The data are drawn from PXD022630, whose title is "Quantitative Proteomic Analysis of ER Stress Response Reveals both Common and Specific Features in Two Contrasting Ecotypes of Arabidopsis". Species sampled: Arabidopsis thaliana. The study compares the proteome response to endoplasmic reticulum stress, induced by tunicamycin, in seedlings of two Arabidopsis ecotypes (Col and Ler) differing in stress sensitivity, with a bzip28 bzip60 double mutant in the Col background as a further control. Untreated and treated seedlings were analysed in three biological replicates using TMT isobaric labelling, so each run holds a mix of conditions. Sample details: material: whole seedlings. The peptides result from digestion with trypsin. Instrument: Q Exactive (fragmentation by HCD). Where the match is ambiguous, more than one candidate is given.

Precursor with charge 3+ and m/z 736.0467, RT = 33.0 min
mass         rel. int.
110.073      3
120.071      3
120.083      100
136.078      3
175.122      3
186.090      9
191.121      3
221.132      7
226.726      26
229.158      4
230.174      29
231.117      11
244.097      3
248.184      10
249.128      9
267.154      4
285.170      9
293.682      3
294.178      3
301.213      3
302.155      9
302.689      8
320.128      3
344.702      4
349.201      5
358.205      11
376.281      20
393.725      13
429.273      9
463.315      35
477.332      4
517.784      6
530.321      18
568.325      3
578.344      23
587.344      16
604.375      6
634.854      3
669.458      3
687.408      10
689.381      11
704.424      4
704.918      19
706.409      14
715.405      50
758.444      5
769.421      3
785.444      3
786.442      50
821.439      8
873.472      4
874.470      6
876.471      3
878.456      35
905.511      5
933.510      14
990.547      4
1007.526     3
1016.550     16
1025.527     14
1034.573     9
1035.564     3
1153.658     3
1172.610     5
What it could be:
1. [+229.1629]-AGATGQAFTFFGDQDSK[+229.1629] (90%)
Formula: C93[13C]8H150N22[15N]2O31; Mass error: +3.4 ppm; Explained intensity: 72%; Backbone bonds with an ion: 14 of 16; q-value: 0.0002; Measured neutral mass: 2205.118 Da
Assignments: 120.08 (F immonium); 786.44 (b7); 715.41 (b6); 463.32 (y2); 878.46 (y6); 230.17 (intact tag); 578.34 (y3); 376.28 (y1); 530.32 (b4); 1016.55 (b9-H2O); 587.34 (b5); 706.41 (y4); 933.51 (b8); 1025.53 (y7); 689.38 (y4-NH3); 231.12 (internal FT-H2O); 687.41 (a6); 249.13 (internal FT); 429.27 (b3); 186.09 (internal GQ); 821.44 (y5); 221.13 (internal FT-CO); 905.51 (a8); 758.44 (a7); 344.70 (y4-H2O++); 301.21 (b1); 769.42 (b7-NH3); 320.13 (internal FGD); 244.10 (internal DQ)